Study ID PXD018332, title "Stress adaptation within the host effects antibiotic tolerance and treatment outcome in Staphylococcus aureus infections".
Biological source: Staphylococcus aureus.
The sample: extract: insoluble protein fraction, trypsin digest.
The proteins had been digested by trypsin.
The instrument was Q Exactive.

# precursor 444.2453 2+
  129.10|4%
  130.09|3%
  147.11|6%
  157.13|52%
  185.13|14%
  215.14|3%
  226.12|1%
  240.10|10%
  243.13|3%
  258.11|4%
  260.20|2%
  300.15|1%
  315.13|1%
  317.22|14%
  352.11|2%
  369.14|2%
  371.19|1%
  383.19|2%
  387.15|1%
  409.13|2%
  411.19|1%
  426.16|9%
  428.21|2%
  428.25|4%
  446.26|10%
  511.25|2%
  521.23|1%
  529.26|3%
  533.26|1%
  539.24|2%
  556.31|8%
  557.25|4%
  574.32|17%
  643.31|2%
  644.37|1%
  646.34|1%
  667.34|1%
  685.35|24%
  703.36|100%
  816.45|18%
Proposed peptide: ALEQEGIK
Match probability: 99%
Molecular formula: C38H66N10O14
Matched intensity: 89%
Cleavages seen: 7 of 7
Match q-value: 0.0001
Taxon: Staphylococcus aureus
Matched peaks: {"y1-H2O": 129.10, "y1-NH3": 130.09, "y1": 147.11, "a2": 157.13, "b2": 185.13, "internal LE-CO": 215.14, "internal EQ-H2O": 240.10, "internal LE": 243.13, "internal EQ": 258.11, "y2": 260.20, "internal EGI": 300.15, "internal QEG": 315.13, "y3": 317.22, "internal EQE-H2O": 369.14, "internal LEQ": 371.19, "internal EQE": 387.15, "internal QEGI": 428.21, "y4-H2O": 428.25, "y4": 446.26, "y5-H2O": 556.31, "y5": 574.32, "y6-H2O": 685.35, "y6": 703.36, "y7": 816.45}